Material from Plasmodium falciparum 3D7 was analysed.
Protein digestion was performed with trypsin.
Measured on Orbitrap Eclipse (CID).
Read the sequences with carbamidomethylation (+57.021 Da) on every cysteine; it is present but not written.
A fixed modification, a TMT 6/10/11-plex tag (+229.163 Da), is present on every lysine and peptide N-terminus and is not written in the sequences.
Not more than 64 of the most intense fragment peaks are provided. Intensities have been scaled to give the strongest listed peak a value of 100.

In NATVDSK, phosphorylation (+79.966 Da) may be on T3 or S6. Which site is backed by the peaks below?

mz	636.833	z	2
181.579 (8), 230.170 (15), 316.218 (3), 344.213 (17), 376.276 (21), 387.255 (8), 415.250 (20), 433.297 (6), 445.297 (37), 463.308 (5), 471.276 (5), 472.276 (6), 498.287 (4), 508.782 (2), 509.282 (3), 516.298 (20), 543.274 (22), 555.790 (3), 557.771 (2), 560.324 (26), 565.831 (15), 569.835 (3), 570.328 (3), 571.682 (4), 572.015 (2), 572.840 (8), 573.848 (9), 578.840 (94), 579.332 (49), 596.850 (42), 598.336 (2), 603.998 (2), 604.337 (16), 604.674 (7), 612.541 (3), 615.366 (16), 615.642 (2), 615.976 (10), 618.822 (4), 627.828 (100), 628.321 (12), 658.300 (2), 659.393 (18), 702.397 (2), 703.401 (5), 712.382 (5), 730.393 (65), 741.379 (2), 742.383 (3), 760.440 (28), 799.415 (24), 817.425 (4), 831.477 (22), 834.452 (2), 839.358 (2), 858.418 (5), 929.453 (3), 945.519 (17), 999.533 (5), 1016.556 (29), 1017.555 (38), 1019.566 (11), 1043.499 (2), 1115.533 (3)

With the modification on S6 there is a fit to b3 at 516.298, y2 at 543.274 and b5 at 730.393; with it on T3 there is not. It sits on S6: NATVDS(ph)K.

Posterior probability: 99%
Peak annotations:
230.170 intact tag
316.218 a1
344.213 b1
376.276 y1
387.255 a2
415.250 b2
445.297 y2-H3PO4
498.287 b3-H2O
516.298 b3
543.274 y2
560.324 y3-H3PO4
598.336 b4-NH3
615.366 b4
627.828 prec-H2O++
628.321 prec-NH3++
658.300 y3
659.393 y4-H3PO4
702.397 a5
712.382 b5-H2O
730.393 b5
760.440 y5-H3PO4
799.415 b6-H3PO4
831.477 y6-H3PO4
858.418 y5
929.453 y6